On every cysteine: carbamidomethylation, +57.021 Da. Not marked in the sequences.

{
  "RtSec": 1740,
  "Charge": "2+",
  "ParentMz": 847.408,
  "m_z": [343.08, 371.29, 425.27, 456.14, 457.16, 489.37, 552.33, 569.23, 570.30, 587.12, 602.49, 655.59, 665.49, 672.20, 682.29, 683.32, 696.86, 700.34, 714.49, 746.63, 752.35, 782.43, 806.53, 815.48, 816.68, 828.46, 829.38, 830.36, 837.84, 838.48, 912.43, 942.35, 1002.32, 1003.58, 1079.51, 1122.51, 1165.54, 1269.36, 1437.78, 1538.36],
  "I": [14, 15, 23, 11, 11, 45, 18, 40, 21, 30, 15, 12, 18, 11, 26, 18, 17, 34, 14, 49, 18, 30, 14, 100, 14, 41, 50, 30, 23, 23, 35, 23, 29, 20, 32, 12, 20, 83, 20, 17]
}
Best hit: SDVISLHCPLM[Oxidation]PATH - very high
Mods: oxidation on M11; Chemical formula: C72H116N20O23S2; Monoisotopic mass: 1692.7964 Da; Backbone bonds with an ion: 8 of 14; Source protein: D-lactate dehydrogenase (ldhA, A0A136WBX3); Protein positions: 195-209; Peptide ends: one end was not made by the enzyme; Residues the ladder does not order: S1-D2, I4-L6, P9-L10, P12-A13, T14-H15
Fragment matches: {"746.63": "y13++", "912.43": "b8", "1079.51": "y9", "782.43": "y7", "942.35": "y8", "425.27": "y4", "838.48": "p-H2O++", "1437.78": "b13", "752.35": "b7", "696.86": "y12++", "1122.51": "b10"}

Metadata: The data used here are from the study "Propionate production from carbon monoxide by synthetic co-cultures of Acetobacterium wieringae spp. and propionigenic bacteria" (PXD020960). The study covers Acetobacterium wieringae and Anaerotignum neopropionicum DSM 3847. Proteolytic enzyme: trypsin. MS instrument: LTQ Orbitrap | fragmentation: CID. Fragments were measured at unit resolution, so match them within 0.5 m/z.